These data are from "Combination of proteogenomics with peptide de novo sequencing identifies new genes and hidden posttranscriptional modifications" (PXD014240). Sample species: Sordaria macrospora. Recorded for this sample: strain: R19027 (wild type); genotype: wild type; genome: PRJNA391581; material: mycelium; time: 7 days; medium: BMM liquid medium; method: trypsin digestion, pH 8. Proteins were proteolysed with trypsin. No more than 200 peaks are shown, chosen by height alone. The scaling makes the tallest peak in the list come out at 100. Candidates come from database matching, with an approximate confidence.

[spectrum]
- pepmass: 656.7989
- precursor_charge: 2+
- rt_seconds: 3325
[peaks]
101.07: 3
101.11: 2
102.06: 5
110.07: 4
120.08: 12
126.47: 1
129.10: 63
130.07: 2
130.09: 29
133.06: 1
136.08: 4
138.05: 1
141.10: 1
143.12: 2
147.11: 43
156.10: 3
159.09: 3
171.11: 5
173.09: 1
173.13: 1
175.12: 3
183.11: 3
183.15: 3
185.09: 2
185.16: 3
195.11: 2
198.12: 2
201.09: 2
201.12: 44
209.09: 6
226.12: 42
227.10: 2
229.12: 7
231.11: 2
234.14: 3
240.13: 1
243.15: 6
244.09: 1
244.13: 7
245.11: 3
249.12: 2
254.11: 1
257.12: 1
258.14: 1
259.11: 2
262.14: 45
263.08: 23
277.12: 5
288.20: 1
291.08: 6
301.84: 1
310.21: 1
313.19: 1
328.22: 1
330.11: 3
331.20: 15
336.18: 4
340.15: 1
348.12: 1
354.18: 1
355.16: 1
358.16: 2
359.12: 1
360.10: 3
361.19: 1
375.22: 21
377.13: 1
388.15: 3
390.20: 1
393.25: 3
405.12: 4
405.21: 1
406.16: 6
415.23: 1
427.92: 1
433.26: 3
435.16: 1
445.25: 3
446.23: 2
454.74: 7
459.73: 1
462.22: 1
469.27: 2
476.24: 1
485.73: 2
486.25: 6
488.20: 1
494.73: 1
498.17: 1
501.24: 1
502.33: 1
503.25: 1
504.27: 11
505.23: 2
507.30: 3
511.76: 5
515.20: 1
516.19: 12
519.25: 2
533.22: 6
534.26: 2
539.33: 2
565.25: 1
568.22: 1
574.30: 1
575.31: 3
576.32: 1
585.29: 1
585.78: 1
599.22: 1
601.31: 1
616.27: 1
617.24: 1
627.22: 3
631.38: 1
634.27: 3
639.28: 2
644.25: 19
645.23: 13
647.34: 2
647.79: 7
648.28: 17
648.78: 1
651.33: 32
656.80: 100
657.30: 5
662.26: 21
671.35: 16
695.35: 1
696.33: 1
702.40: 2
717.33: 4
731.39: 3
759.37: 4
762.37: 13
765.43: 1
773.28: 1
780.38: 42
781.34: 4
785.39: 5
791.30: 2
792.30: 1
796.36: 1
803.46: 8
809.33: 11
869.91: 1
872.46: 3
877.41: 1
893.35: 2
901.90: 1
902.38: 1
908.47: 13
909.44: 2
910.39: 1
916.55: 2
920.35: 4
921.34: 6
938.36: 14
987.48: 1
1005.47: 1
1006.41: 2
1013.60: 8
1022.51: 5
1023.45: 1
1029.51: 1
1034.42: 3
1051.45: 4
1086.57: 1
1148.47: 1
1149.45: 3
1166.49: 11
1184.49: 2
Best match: C[Pyro-carbamidomethyl]FNKEFELDK, moderate, 75%
Observed mass: 1311.583 Da
Fragment annotation: 101.11: Imm-K; 102.06: Imm-E; 120.08: Imm-F; 129.10: y1-H2O; 130.09: y1-NH3; 147.11: y1; 201.12: internal LD-CO; 229.12: internal LD; 240.13: internal KE-H2O; 243.15: internal NK; 244.13: y2-H2O; 245.11: y2-NH3; 249.12: internal EF-CO; 258.14: internal KE; 259.11: internal EF-H2O; 262.14: y2; 263.08: a2; 277.12: internal EF; 291.08: b2; 340.15: internal ELD-H2O; 358.16: internal ELD; 375.22: y3; 377.13: a3; 388.15: internal EFE-H2O; 390.20: internal FEL; 405.12: b3; 405.21: internal KEF; 406.16: internal EFE; 446.23: y7-NH3^2; 454.74: y7^2; 486.25: y4-H2O; 503.25: y8-NH3^2; 504.27: y4; 505.23: internal FELD; 511.76: y8^2; 515.20: b4-H2O; 516.19: b4-NH3; 533.22: b4; 534.26: internal KEFE; 585.29: y9^2; 644.25: b5-H2O; 645.23: b5-NH3; 647.79: prec-H2O^2; 648.28: prec-NH3^2; 651.33: y5; 656.80: prec^2; 657.30: prec^2+i; 662.26: b5; 762.37: y6-H2O; 780.38: y6; 809.33: b6; 908.47: y7; 920.35: b7-H2O; 921.34: b7-NH3; 1022.51: y8; 1023.45: a8; 1034.42: b8-NH3; 1051.45: b8; 1148.47: b9-H2O; 1149.45: b9-NH3; 1166.49: b9